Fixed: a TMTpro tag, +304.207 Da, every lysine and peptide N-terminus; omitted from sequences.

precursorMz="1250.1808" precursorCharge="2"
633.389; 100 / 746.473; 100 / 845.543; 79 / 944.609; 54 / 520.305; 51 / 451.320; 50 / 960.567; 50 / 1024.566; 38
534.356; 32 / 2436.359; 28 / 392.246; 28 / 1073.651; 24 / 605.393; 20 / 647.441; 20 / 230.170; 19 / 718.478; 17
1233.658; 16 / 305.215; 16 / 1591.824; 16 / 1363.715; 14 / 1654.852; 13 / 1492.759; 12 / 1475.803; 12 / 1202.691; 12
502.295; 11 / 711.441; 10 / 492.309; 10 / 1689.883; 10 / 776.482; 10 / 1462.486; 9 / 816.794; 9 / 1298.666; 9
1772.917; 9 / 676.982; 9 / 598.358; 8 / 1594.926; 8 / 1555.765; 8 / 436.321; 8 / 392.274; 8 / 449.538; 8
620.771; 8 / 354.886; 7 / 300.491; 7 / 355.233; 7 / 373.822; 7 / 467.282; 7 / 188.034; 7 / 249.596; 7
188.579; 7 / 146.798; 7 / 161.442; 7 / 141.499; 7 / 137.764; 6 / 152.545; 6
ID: SQLIVVEEGSEPSELM[Oxidation]K
Match confidence: near certain
Modifications: oxidation on M16 | Formula: C96[13C]14H185N21[15N]4O37S | Error: +1.4 ppm | Bond coverage: 12 of 16 | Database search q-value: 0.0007 | From protein: Scinderin (Scin, Q60604) | Location: 206-222 | Neutral mass: 2498.347 Da
Fragment matches: {"tag ion": 305.215, "internal QLI": 355.233, "b1": 392.246, "y1": 451.320, "a2": 492.309, "b2-18": 502.295, "b2": 520.305, "y2-64": 534.356, "y2": 598.358, "a3": 605.393, "b3": 633.389, "y3-64": 647.441, "y3": 711.441, "a4": 718.478, "b4": 746.473, "y4-64": 776.482, "b5": 845.543, "b6": 944.609, "y6-64": 960.567, "y6": 1024.566, "b7": 1073.651, "b8": 1202.691, "y9-64": 1233.658, "b11": 1475.803, "y13-64": 1689.883}

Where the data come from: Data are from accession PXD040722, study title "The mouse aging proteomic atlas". The sample was sourced from Mus musculus. Recorded for this sample: strain: C57BL/6J; genotype: wild type; mixed in run: ages 6, 15, 24 and 30 months. Proteolysis: trypsin. Data were collected on Orbitrap Fusion Lumos.